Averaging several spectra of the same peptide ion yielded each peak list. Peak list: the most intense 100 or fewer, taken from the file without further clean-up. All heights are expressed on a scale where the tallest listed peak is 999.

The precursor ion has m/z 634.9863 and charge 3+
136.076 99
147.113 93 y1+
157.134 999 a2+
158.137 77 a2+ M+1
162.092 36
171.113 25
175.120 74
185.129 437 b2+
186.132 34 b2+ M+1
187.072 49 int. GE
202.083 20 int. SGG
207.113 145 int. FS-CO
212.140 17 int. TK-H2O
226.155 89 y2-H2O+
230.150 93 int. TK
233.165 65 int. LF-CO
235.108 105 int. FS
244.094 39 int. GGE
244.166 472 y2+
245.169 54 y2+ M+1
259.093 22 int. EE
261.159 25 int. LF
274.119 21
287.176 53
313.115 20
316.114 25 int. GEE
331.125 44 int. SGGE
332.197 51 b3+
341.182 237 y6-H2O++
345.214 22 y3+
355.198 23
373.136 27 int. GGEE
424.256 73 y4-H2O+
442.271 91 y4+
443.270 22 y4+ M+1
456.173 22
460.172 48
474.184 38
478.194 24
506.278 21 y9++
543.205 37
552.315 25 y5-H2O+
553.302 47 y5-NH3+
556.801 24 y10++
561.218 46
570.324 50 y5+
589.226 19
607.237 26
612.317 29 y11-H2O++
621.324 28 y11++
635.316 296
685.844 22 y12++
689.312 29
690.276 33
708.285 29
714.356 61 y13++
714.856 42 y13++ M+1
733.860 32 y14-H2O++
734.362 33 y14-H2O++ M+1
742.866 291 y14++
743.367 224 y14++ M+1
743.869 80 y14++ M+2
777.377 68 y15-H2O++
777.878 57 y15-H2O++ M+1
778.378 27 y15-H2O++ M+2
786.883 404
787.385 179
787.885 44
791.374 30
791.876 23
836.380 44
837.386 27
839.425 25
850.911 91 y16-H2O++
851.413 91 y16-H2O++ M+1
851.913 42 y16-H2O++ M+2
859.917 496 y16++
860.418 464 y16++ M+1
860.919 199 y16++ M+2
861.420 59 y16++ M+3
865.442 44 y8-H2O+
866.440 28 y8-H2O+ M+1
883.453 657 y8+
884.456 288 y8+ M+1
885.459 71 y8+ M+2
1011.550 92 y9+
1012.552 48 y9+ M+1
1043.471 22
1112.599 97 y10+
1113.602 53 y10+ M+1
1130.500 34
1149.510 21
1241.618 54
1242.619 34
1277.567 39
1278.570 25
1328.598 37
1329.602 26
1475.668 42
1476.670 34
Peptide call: ALFSGGEETKPSEQPTPK, probability 99%
Mods: none
Formula: C83H131N21O30
Bond coverage: 14 of 17
Residues whose order the peaks leave open: A1-L2, P11-E13

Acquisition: Biological source: Escherichia coli. The spectra were recorded with HCD fragmentation.